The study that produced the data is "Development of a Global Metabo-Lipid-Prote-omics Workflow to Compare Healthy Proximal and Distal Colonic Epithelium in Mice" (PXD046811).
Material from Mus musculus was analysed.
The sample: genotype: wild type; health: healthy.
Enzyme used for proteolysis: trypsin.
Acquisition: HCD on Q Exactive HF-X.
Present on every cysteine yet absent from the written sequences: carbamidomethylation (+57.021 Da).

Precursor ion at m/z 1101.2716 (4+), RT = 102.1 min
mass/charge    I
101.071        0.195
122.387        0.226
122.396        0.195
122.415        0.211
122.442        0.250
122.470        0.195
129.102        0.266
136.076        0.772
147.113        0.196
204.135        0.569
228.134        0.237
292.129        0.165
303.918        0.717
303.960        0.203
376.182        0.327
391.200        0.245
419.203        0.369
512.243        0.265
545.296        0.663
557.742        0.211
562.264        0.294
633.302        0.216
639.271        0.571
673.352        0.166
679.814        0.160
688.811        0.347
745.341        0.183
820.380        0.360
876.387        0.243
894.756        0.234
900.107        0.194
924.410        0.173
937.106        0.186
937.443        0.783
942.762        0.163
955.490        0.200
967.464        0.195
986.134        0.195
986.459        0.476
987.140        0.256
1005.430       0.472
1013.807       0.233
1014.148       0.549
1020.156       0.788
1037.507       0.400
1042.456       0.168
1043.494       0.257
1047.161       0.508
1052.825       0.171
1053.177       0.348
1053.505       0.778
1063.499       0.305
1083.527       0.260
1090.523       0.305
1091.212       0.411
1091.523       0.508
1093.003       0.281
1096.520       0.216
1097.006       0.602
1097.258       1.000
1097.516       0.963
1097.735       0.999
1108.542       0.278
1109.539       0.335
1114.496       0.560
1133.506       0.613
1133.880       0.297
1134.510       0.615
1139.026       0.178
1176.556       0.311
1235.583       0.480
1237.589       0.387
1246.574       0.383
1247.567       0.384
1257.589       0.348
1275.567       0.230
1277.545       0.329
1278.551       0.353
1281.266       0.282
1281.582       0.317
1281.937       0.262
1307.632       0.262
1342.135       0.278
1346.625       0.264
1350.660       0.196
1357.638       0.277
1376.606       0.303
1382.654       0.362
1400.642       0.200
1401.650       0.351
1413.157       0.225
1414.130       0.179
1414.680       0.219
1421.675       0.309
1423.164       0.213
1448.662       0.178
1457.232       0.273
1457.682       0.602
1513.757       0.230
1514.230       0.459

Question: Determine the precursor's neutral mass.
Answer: That works out to 4401.057 Da: (m/z − 1.00728) × 4.

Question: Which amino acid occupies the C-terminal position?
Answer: Lysine (K)

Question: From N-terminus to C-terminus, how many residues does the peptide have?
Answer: It has 38 residues.

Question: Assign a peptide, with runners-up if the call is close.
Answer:
1. RFDFMGTCVYVLAQTCGNRPGLHQFTVLQENEAWGN[+0.9840]GK (prob. 98%)

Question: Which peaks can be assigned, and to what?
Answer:
| m/z | ion |
|---|---|
| 147.113 | y1 |
| 204.135 | y2 |
| 376.182 | y4 |
| 562.264 | y5 |
| 633.302 | y6 |
| 876.387 | y8 |
| 1005.430 | y9 |
| 1133.506 | y10 |
| 1246.574 | y11 |
| 1063.499 | y19^2 |
| 1357.638 | y24^2 |
| 1421.675 | y25^2 |
| 1513.757 | y27^2 |
| 419.203 | b3 |
| 1114.496 | b9 |
| 557.742 | b9^2 |
| 1277.545 | b10 |
| 639.271 | b10^2 |
| 1376.606 | b11 |
| 688.811 | b11^2 |
| 745.341 | b12^2 |
| 1139.026 | b19^2 |
| 937.106 | b24^3 |
| 986.134 | b25^3 |
| 1052.825 | b27^3 |
| 1090.523 | b28^3 |
| 129.102 | y1-18 |
| 1413.157 | y25-17^2 |
| 1448.662 | y26-17^2 |
| 679.814 | b11-18^2 |
| 1097.006 | p-17^4 |
| 101.071 | immonium Q |
| 136.076 | immonium Y |
| 1097.258 | p-17^4 iso1 |
| 1097.516 | p-17^4 iso2 |
| 1134.510 | y10 iso1 |
| 1247.567 | y11 iso1 |
| 1278.551 | b10 iso1 |

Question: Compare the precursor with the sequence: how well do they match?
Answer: Calculated m/z 1101.2702 implies an error of +1.3 ppm.

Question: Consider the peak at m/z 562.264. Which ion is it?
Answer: m/z 562.264 is identified as y5, representing the last 5 residues (WGNGK), charge 1+.